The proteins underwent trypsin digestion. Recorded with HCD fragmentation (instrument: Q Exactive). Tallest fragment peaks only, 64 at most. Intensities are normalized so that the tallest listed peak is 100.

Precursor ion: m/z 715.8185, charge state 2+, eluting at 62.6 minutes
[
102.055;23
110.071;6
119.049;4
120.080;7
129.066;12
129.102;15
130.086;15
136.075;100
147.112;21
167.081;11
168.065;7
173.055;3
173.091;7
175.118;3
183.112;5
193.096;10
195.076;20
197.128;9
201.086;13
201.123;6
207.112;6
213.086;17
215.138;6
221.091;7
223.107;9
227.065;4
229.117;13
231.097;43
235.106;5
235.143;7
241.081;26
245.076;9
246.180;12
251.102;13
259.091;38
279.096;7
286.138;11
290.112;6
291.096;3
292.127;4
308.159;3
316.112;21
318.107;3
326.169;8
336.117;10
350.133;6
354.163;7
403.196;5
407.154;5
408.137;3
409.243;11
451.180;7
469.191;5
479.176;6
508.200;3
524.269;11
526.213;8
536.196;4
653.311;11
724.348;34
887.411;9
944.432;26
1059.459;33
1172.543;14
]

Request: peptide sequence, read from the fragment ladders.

The precursor m/z of 715.8185 at charge 2+ translates to a neutral mass of 1429.622 Da.

Take water plus a proton (19.018) as the start and read the y series from the C-terminus:
y1 147.112: +128.094 = K
y2 246.180: +99.068 = V
y3 409.243: +163.063 = Y
y4 524.269: +115.026 = D
y5 653.311: +129.042 = E
y6 724.348: +71.037 = A
y7 887.411: +163.063 = Y
y8 944.432: +57.021 = G
y9 1059.459: +115.027 = D
y10 1172.543: +113.084 = L/I
MH+ exceeds the last y ion by 258.09, corresponding to a mass that would fit E + E

From these steps alone: [258.09]LDGYAEDYVK. Each L may be isoleucine.

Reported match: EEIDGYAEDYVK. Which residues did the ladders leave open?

258.09 Da is EE, whose residues add up to 258.085.
The peptide's calculated mass is 1429.625 Da.

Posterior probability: 99%
Marked peaks:
102.055: a1
129.102: y1-H2O
130.086: y1-NH3
136.075: immonium Y
147.112: y1
173.055: int DG
173.091: int AE-CO
193.096: int GY-CO
201.086: int AE
201.123: int ID-CO
207.112: int YA-CO
221.091: int GY
227.065: int ED-H2O
229.117: int ID
231.097: a2
235.106: int YA
241.081: b2-H2O
245.076: int ED
246.180: y2
251.102: int DY-CO
259.091: b2
279.096: int DY
286.138: int IDG
292.127: int GYA
316.112: int AED
336.117: int DGY
354.163: b3-H2O
407.154: int DGYA
408.137: int EDY
409.243: y3
469.191: b4-H2O
479.176: int YAED
524.269: y4
526.213: b5-H2O
653.311: y5
724.348: y6
887.411: y7
944.432: y8
1059.459: y9
1172.543: y10